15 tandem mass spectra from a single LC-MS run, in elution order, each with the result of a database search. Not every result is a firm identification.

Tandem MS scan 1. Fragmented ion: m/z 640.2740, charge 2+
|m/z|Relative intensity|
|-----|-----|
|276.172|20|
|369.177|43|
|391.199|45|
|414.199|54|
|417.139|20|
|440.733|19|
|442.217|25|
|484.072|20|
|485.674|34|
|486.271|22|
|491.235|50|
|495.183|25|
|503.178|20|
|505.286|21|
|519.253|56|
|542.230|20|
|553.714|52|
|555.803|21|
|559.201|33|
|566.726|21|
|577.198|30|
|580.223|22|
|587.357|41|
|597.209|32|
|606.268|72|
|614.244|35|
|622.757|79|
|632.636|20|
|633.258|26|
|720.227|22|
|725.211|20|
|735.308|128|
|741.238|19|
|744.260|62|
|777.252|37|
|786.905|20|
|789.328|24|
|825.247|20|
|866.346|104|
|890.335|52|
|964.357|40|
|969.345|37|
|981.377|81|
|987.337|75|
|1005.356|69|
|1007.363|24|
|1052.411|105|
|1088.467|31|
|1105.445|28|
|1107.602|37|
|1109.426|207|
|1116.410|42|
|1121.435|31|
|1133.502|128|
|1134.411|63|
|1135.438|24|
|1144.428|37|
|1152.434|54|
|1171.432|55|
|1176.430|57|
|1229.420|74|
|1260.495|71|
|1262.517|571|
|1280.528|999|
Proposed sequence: none found

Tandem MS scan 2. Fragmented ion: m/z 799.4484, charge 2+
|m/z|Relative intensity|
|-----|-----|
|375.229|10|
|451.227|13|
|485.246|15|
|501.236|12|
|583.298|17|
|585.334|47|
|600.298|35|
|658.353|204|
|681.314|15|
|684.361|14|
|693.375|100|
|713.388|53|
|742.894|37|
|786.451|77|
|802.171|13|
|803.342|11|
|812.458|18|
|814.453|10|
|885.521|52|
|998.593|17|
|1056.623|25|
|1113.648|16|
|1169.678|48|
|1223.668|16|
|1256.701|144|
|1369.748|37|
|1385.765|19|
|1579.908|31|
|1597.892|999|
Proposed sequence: not identified

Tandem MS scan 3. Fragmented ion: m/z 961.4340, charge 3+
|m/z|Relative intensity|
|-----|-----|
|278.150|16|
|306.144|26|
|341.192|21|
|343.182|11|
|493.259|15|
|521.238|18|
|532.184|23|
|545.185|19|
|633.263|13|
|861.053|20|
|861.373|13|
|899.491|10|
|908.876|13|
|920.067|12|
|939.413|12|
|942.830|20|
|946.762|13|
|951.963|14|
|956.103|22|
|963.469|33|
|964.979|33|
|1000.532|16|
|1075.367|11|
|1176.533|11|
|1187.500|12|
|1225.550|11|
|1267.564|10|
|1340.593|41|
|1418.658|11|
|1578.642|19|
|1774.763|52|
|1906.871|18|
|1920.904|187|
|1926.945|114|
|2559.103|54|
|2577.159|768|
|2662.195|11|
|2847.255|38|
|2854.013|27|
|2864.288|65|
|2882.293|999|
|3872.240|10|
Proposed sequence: (+57.02)-FTPTETNKAEQC(+57.02)C(+57.02)EETASSISLHGK
Est. probability: 35%
Labelled peaks:
| m/z | ion |
|---|---|
| 278.150 | a2 |
| 306.144 | b2 |
| 341.192 | y3 |
| 899.491 | y9 |
| 1000.532 | y10 |
| 1176.533 | b10 |
| 1418.658 | y13 |
| 2559.103 | y23-H2O |
| 2577.159 | y23 |
| 2882.293 | p |

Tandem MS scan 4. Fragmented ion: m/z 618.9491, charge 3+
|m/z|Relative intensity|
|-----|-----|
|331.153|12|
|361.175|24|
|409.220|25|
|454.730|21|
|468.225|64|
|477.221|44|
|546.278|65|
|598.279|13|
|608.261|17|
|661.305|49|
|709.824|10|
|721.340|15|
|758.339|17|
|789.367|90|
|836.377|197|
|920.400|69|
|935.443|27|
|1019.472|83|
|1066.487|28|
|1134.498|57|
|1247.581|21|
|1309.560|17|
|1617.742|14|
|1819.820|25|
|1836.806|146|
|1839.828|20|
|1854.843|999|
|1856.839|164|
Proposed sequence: QQT(-18.01)HMLDVMQDHFSR
Est. probability: 85%
Molecular formula: C78H119N25O24S2
Monoisotopic mass: 1853.8301 Da
Intensity explained: 82%
Bonds covered: 10 of 14
Protein: Clusterin (CLU, P10909)
Species: Homo sapiens
Order taken from the database: Q1-T3, F13-R15
Labelled peaks:
| m/z | ion |
|---|---|
| 331.153 | y5 2+ |
| 361.175 | b6 2+ |
| 409.220 | y3 |
| 468.225 | b8 2+ |
| 477.221 | b4 |
| 546.278 | y4 |
| 608.261 | b5 |
| 661.305 | y5 |
| 721.340 | b6 |
| 758.339 | y12 2+ |
| 789.367 | y6 |
| 836.377 | b7 |
| 920.400 | y7 |
| 935.443 | b8 |
| 1019.472 | y8 |
| 1066.487 | b9 |
| 1134.498 | y9 |
| 1247.581 | y10 |
| 1309.560 | b11 |
| 1854.843 | p |

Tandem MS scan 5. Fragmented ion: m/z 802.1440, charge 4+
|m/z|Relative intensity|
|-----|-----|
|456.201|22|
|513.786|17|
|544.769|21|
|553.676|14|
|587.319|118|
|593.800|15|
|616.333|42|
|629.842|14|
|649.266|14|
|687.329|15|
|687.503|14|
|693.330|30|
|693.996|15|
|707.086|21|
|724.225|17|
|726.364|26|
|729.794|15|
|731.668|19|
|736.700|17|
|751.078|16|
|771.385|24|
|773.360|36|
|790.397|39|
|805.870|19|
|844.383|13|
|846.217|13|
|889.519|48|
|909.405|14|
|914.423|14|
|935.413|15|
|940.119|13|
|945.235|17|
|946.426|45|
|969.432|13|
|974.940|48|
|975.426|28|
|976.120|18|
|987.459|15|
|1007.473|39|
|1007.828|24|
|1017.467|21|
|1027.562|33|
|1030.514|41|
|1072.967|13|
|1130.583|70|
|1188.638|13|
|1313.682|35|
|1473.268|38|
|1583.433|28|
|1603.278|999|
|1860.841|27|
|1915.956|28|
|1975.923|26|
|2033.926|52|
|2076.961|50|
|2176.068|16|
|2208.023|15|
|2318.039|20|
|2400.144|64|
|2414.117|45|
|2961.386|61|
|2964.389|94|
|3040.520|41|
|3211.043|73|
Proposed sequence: no reliable match

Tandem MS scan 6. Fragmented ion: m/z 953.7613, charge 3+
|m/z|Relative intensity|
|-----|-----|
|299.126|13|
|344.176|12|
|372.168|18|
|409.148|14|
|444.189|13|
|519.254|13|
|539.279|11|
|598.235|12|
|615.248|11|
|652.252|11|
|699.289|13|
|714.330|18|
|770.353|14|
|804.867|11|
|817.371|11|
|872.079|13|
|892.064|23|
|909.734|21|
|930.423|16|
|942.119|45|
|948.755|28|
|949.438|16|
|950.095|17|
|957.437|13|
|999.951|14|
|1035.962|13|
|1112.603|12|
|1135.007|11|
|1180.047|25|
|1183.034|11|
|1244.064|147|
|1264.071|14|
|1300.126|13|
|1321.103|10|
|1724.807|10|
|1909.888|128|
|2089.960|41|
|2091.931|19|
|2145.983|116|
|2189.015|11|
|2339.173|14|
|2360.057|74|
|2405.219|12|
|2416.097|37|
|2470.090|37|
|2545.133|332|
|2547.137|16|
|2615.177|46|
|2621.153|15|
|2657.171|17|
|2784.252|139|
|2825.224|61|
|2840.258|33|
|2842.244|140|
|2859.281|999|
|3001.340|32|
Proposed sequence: WQEGNVFSC(+57.02)SVMHEALH(+57.02)NHYTQK
Est. probability: 10%
Alternative assignments: WQEGNVFSC(+57.02)SVMHEALHNH(+57.02)YTQK (10%); WQEGNVFSC(+57.02)SVMH(+57.02)EALHNHYTQK (10%); WQEGNVFSC(+57.02)SVM(+57.02)HEALHNHYTQK (5%)
Labelled peaks for the leading candidate:
| m/z | ion |
|---|---|
| 444.189 | b3 |
| 539.279 | y4 |
| 598.235 | b5-NH3 |
| 615.248 | b5 |
| 714.330 | b6 |
| 930.423 | b8-H2O |
| 999.951 | y16 2+ |
| 1180.047 | y19 2+ |
| 1264.071 | y21-H2O 2+ |
| 2145.983 | y17 |
| 2416.097 | y20 |
| 2545.133 | y21 |
| 2859.281 | p |

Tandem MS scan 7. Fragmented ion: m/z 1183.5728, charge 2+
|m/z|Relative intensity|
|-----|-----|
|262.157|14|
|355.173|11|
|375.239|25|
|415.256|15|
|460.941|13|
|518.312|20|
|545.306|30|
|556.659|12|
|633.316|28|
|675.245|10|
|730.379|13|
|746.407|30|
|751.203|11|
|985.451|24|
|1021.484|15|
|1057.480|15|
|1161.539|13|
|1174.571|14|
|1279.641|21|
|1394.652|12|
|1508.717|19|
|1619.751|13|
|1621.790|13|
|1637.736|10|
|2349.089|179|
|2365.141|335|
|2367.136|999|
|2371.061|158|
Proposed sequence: AALAAFNAQNN(+0.98)GSNFQLEEISR
Est. probability: 85%
Molecular formula: C101H156N30O36
Monoisotopic mass: 2365.1299 Da
Intensity explained: 10%
Bonds covered: 8 of 21
Protein: Alpha-2-HS-glycoprotein (AHSG, P02765)
Species: Homo sapiens
Order taken from the database: A1-F6, N7-A8, G12-Q16, I20-R22
Labelled peaks:
| m/z | ion |
|---|---|
| 375.239 | y3 |
| 545.306 | b6 |
| 633.316 | y5 |
| 730.379 | b8 |
| 746.407 | y6 |
| 1174.571 | p-H2O 2+ |
| 1279.641 | y11 |
| 1394.652 | y12 |
| 1508.717 | y13 |
| 1619.751 | y14-NH3 |

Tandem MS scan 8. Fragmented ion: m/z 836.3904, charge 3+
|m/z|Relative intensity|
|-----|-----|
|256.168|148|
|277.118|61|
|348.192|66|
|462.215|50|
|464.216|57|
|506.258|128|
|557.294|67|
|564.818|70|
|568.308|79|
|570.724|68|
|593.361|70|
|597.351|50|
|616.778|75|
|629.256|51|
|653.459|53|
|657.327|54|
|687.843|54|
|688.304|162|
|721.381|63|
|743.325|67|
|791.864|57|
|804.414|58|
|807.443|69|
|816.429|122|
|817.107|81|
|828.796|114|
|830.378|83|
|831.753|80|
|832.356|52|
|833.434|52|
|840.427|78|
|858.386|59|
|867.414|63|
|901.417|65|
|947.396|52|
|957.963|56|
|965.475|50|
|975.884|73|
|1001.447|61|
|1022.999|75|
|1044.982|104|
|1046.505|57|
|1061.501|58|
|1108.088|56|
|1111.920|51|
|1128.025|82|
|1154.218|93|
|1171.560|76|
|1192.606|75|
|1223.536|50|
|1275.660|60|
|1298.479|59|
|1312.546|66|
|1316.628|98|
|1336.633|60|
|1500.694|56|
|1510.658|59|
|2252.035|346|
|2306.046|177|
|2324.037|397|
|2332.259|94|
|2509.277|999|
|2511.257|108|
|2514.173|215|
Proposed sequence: AIAYSSLSQSYLYIDW(+31.99)TDNHK
Est. probability: 35%
Labelled peaks:
| m/z | ion |
|---|---|
| 256.168 | b3 |
| 348.192 | internal-IAY |
| 506.258 | b5 |
| 830.378 | p-H2O 3+ |
| 832.356 | y6 |
| 901.417 | y14 2+ |
| 947.396 | y7 |
| 957.963 | y15 2+ |
| 1001.447 | y16 2+ |
| 1044.982 | y17 2+ |
| 1171.560 | b11 |
| 1223.536 | y9 |
| 1336.633 | y10 |
| 2252.035 | y18 |
| 2306.046 | y19-NH3 |

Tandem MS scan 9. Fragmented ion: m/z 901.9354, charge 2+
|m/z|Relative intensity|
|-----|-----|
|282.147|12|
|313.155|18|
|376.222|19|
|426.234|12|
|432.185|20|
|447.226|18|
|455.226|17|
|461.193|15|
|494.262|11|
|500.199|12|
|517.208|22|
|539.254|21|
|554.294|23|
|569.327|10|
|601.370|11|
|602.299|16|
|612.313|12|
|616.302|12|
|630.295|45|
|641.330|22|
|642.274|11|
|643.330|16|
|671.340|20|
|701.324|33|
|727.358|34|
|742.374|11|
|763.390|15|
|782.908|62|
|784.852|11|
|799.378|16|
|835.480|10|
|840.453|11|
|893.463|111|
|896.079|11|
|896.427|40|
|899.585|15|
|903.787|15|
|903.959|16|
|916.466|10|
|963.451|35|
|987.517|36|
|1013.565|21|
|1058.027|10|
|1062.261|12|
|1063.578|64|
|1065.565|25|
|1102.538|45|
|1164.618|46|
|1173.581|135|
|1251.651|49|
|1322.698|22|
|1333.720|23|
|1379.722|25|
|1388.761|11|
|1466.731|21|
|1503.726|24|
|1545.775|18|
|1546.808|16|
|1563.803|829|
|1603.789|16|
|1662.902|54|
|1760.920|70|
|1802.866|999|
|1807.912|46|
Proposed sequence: PTTC(+57.02)GIADFLSTYQTK
Est. probability: 90%
Molecular formula: C79H123N19O27S
Monoisotopic mass: 1801.8557 Da
Intensity explained: 42%
Bonds covered: 8 of 15
Protein: Fibrinogen gamma chain (FGG, P02679)
Species: Homo sapiens
Order taken from the database: P1-T3, C4-G5, S11-Y13, Q14-K16
Labelled peaks:
| m/z | ion |
|---|---|
| 282.147 | b3-H2O |
| 376.222 | y3 |
| 494.262 | y8 2+ |
| 517.208 | b5 |
| 602.299 | a6 |
| 630.295 | b6 |
| 701.324 | b7 |
| 727.358 | y6 |
| 840.453 | y7 |
| 987.517 | y8 |
| 1102.538 | y9 |
| 1173.581 | y10 |
| 1503.726 | y13 |
| 1802.866 | p |

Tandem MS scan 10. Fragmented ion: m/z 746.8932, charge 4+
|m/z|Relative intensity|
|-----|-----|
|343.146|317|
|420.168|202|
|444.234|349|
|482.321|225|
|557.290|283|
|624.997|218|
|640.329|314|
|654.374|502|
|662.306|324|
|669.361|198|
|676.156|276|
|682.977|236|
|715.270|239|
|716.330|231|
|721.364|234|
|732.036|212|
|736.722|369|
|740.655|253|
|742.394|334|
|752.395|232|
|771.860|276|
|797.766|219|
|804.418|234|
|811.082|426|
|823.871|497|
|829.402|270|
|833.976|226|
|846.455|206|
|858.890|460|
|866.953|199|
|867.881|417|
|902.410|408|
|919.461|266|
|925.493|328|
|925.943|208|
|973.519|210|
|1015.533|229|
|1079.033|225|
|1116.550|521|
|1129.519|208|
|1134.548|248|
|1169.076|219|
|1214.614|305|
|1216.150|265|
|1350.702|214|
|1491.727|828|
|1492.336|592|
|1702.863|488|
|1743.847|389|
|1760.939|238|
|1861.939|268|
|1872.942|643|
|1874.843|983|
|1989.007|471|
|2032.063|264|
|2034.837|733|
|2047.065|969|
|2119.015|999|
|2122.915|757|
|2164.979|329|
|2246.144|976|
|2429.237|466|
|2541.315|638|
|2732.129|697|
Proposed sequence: no confident match

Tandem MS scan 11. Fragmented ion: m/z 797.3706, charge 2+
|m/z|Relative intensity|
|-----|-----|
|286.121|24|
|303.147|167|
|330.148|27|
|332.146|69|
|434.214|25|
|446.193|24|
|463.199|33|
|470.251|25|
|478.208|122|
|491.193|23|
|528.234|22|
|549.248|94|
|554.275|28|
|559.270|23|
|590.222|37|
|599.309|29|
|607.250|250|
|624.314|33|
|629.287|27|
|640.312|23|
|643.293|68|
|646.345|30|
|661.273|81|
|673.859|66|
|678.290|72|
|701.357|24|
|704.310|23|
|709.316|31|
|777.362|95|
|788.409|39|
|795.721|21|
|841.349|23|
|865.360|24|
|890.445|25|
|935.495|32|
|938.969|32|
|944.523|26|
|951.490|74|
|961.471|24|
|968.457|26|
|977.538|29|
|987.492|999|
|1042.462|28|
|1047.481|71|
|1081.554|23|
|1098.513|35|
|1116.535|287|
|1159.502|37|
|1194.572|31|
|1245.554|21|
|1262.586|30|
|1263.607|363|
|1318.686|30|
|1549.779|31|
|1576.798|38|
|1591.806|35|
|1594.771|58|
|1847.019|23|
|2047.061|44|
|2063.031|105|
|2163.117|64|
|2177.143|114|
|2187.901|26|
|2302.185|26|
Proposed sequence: (+57.02)-SWFEPLVEDMQR
Est. probability: 70%
Labelled peaks:
| m/z | ion |
|---|---|
| 303.147 | a2 |
| 434.214 | y3 |
| 463.199 | internal-WFE |
| 478.208 | b3 |
| 549.248 | y4 |
| 607.250 | b4 |
| 661.273 | y5-NH3 |
| 678.290 | y5 |
| 704.310 | b5 |
| 777.362 | y6 |
| 890.445 | y7 |
| 987.492 | y8 |
| 1098.513 | y9-H2O |
| 1116.535 | y9 |
| 1263.607 | y10 |

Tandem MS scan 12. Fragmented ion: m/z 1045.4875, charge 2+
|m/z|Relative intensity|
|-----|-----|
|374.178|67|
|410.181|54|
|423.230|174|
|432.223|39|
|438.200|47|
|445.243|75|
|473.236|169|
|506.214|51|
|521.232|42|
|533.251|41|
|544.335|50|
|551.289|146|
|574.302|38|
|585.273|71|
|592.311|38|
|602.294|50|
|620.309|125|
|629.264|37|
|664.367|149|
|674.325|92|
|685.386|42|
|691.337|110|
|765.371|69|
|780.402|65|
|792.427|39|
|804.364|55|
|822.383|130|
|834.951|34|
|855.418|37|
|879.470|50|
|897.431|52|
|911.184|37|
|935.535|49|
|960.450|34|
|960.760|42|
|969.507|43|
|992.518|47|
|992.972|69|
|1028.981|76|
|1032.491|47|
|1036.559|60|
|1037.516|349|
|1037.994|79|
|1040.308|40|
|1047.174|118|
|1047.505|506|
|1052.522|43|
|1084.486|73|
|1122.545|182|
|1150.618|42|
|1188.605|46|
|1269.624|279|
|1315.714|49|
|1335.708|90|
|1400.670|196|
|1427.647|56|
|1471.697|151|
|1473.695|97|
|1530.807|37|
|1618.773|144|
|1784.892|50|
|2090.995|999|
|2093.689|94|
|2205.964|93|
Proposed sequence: unassigned

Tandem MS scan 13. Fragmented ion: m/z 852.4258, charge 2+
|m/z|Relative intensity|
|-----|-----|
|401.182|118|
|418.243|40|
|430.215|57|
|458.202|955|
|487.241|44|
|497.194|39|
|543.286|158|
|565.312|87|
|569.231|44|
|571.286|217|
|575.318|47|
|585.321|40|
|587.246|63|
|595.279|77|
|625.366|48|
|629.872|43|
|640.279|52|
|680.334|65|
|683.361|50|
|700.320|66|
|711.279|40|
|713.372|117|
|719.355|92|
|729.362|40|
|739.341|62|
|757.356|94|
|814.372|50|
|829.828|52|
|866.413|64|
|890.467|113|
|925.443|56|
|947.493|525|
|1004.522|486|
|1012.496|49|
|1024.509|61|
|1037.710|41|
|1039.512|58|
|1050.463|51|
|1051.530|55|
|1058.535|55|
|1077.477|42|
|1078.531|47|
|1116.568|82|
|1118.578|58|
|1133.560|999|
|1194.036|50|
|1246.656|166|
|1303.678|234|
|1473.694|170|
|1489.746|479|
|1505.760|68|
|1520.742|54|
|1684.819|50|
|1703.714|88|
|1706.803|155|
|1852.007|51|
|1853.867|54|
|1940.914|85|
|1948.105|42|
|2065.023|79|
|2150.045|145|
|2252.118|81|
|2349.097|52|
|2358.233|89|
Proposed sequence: DVWGIE(+57.02)GPIDAAFTR
Est. probability: 65%
Labelled peaks:
| m/z | ion |
|---|---|
| 401.182 | b3 |
| 458.202 | b4 |
| 565.312 | y5 |
| 571.286 | b5 |
| 680.334 | y6 |
| 739.341 | b6-H2O |
| 757.356 | b6 |
| 814.372 | b7 |
| 890.467 | y8 |
| 947.493 | y9 |
| 1024.509 | b9 |
| 1133.560 | y10 |
| 1246.656 | y11 |
| 1303.678 | y12 |
| 1489.746 | y13 |

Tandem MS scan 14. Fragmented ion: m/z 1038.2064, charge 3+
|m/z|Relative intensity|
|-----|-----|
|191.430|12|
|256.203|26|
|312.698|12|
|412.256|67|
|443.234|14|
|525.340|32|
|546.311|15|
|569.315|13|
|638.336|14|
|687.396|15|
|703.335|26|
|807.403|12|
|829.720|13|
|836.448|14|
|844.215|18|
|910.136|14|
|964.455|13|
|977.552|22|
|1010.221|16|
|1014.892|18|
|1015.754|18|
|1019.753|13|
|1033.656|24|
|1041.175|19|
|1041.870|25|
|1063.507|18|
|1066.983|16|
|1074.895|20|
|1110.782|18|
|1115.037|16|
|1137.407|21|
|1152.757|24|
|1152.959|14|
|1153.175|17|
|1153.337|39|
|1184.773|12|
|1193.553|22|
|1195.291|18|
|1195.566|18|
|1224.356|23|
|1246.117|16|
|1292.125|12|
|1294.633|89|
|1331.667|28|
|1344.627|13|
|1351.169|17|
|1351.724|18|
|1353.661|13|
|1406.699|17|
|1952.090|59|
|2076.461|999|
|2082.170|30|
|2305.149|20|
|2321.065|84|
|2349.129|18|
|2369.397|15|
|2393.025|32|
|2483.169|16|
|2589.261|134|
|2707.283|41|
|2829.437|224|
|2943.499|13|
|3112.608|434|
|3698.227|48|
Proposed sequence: (+57.02)-LLQLPLGFLYVHHTYVPAPPC(+57.02)TDFTR
Est. probability: 30%
Labelled peaks:
| m/z | ion |
|---|---|
| 256.203 | a2 |
| 412.256 | b3 |
| 525.340 | b4 |
| 703.335 | y12-H2O 2+ |
| 1246.117 | y21 2+ |
| 1294.633 | y22 2+ |
| 1351.169 | y23 2+ |
| 1406.699 | y24-NH3 2+ |
| 1952.090 | b16 |
| 2829.437 | y24 |
| 3112.608 | p |

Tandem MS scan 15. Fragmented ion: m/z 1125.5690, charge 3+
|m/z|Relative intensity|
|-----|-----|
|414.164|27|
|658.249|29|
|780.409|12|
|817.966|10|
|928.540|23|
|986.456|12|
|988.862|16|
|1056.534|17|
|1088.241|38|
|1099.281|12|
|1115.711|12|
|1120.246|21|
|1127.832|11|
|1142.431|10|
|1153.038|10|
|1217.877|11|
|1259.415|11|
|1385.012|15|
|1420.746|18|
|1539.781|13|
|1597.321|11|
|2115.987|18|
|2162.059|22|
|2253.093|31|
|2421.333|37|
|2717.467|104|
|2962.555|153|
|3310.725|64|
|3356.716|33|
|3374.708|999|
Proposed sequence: NPSDPM(+15.99)PQAPALW(+31.99)IETTAYALLHLLLHEGK
Est. probability: 25%
Alternative assignments: NPSDP(+15.99)MPQAPALW(+31.99)IETTAYALLHLLLHEGK (10%)
Labelled peaks for the leading candidate:
| m/z | ion |
|---|---|
| 414.164 | b4 |
| 658.249 | b6 |
| 928.540 | y8-H2O |
| 2421.333 | y21 |
| 2717.467 | y24 |
| 3374.708 | p |

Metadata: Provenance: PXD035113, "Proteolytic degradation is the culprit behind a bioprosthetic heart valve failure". Organism(s): Homo sapiens. The study asks which factors drive structural valve deterioration of bioprosthetic heart valves fixed with ethylene glycol diglycidyl ether (EGDE) instead of glutaraldehyde. Proteomes of EGDE-treated bioprosthetic valves explanted because of structural valve deterioration were compared with native aortic valves excised for calcific aortic valve disease. Protein digestion was performed with trypsin. MS/MS acquired on maXis.